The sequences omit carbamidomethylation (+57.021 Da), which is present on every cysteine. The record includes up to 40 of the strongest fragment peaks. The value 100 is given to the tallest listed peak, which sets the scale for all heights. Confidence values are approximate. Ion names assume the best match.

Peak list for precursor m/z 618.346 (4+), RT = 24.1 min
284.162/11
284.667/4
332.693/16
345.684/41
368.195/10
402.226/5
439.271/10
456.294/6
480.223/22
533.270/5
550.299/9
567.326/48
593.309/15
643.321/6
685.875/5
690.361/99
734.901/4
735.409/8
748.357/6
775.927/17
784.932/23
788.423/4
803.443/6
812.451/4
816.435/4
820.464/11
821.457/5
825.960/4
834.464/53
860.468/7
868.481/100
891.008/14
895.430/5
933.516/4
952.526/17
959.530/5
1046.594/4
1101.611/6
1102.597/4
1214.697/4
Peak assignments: 480.223 y4, 593.309 y5, 690.361 y6, 345.684 y6^2+, 803.443 y7, 402.226 y7^2+, 868.481 y16^2+, 952.526 y18^2+, 439.271 b5, 567.326 b6, 332.693 b7^2+, 735.409 b8, 685.875 b14^2+, 784.932 b16^2+, 834.464 b17^2+, 891.008 b18^2+, 550.299 b6-NH3, 775.927 b16-H2O^2+, 368.195 internal PAAQ
Peptide: KAPAAQPAPGVRPEPTVLPLSSMR 90%
PTMs: none
Formula: C109H184N32O31S
Cleavages seen: 10 of 23
Protein match: Acetyltransferase component of pyruvate dehydrogenase complex (pdhC, Q1D8Y6)
Protein positions: 291-314
Order not shown by the fragments: K1-A5, P9-E14, P15-T16, S21-R24
Likely also present: FLRQDVTVFNTGDSVR [z=3] - 533.270 y5, 748.357 y7, 860.468 b7, 895.430 y8, 959.530 b8

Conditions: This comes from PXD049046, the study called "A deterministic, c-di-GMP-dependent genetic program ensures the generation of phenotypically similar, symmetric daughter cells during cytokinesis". Sample organism: Myxococcus xanthus. Conditions of this sample: material: cells; treatment: biotin 100 µM and cephalexin 35 µg/ml; time: 4 h; medium: 1% CTT liquid medium; extract: streptavidin enrichment of biotinylated proteins, on-bead tryptic digest. Proteolysis: trypsin. Spectra from Orbitrap Exploris 480, fragmentation method HCD.